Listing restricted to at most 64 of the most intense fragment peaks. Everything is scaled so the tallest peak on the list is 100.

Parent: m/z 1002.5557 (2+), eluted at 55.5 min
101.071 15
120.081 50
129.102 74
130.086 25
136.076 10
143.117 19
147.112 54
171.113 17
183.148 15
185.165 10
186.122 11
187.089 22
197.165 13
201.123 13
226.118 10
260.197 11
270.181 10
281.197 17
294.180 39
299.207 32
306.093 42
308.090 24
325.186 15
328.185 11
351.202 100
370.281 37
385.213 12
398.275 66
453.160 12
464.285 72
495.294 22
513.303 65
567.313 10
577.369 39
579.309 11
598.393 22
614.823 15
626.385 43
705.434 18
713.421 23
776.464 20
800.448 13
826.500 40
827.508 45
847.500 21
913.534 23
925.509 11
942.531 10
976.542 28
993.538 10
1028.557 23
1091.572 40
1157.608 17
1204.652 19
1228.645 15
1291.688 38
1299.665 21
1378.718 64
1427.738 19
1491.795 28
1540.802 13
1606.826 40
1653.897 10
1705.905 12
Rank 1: no confident match
Measured neutral mass: 2003.097 Da

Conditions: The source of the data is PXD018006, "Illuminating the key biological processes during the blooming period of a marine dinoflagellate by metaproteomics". The sample was prepared from Prorocentrum donghaiense. Experimental condition: material: cells (field phytoplankton); setting: coastal sea, dinoflagellate bloom area; extract: tryptic peptides, high-pH reversed-phase fraction. Digestion was done with trypsin. Data were collected with HCD fragmentation on Q Exactive HF.